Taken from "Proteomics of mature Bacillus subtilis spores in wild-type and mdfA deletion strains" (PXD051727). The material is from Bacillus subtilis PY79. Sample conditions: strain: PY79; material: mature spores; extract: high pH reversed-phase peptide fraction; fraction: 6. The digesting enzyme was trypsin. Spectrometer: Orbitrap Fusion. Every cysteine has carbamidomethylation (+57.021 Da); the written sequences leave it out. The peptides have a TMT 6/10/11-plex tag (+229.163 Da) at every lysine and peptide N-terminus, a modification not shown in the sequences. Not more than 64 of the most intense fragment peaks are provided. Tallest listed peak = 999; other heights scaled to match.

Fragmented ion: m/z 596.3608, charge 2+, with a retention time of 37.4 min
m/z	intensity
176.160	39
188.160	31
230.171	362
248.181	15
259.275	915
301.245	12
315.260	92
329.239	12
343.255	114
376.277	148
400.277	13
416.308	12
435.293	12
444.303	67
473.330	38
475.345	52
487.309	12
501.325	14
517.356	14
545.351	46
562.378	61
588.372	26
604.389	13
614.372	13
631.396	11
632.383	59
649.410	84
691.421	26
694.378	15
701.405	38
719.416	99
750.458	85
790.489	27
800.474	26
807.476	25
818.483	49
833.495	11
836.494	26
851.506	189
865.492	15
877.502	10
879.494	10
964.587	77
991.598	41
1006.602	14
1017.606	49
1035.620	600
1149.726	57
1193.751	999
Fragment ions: {"376.277": "y1", "473.330": "y2", "329.239": "b1", "487.309": "b3", "301.245": "a1", "230.171": "cleaved tag"}
Interpretation: VGTMTPK
Certainty: strong, 90%
Not ruled out: none in contention
Mods: only the fixed ones
Calculated monoisotopic mass: 1190.7099 Da
Protein: Small ribosomal subunit protein uS12 (rpsL, P21472)
Position in protein: 50-56
Observed mass: 1190.707 Da